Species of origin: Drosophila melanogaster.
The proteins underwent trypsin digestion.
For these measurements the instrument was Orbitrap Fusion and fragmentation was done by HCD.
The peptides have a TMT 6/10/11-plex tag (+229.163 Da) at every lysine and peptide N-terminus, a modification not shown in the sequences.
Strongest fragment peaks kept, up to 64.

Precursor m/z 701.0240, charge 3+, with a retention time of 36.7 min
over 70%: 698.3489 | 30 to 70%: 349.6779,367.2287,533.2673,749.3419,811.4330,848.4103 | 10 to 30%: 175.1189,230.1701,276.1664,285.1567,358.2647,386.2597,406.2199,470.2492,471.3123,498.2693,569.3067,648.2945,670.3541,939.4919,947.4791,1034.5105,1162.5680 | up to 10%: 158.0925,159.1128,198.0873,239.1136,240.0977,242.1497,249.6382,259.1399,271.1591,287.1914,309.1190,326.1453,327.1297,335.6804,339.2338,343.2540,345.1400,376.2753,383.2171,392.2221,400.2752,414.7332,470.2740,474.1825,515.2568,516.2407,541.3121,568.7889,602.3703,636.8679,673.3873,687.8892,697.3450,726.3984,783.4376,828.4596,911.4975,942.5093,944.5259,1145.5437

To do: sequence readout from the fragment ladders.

Precursor m/z 701.0240, charge 3+, neutral mass 2100.050 Da.

Beginning at water plus a proton (19.018), read the y ions from the C-terminus:
y1 175.1189: +156.1011 = R
y2 276.1664: +101.0475 = T
y4 533.2673: +257.1009 = maybe A + W, or E + Q; order not shown
y5 648.2945: +115.0272 = D
y6 749.3419: +101.0474 = T
y7 848.4103: +99.0684 = V
y8 947.4791: +99.0688 = V
y9 1034.5105: +87.0314 = S
y10 1162.5680: +128.0575 = Q
Final y -> MH+: 938.49 = a stretch of undetermined residues

b series, reading in from the N-terminus, initial value a proton (1.007):
b1 367.2287: +366.2214 = H with the terminal +229.16
b2 498.2693: +131.0406 = M
b3 569.3067: +71.0374 = A
b4 698.3489: +129.0422 = E
b5 811.4330: +113.0841 = L/I
b6 939.4919: +128.0589 = Q

These singly charged ions give only part of the sequence: HMAELQQSVVTD<gap 257.1009>TR. L is written for L/I.

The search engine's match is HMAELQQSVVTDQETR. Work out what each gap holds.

257.1009 Da is QE, whose residues add up to 257.101.
Whole peptide: calculated 2100.047 Da, measured 2100.050.

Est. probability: 0.99
Labelled peaks: [(158.0925, "y1-NH3"), (175.1189, "y1"), (230.1701, "intact tag"), (242.1497, "LQ internal"), (249.6382, "b2 2+"), (259.1399, "y2-NH3"), (276.1664, "y2"), (285.1567, "b3 2+"), (327.1297, "TDQ-H2O internal"), (339.2338, "a1"), (345.1400, "TDQ internal"), (349.6779, "b4 2+"), (367.2287, "b1"), (406.2199, "b5 2+"), (470.2492, "b6 2+"), (470.2740, "a2"), (474.1825, "TDQE internal"), (498.2693, "b2"), (515.2568, "y4-H2O"), (516.2407, "y4-NH3"), (533.2673, "y4"), (541.3121, "a3"), (568.7889, "b8-H2O 2+"), (569.3067, "b3"), (648.2945, "y5"), (670.3541, "a4"), (698.3489, "b4"), (749.3419, "y6"), (783.4376, "a5"), (811.4330, "b5"), (848.4103, "y7"), (911.4975, "a6"), (939.4919, "b6"), (947.4791, "y8"), (1034.5105, "y9"), (1145.5437, "y10-NH3"), (1162.5680, "y10")]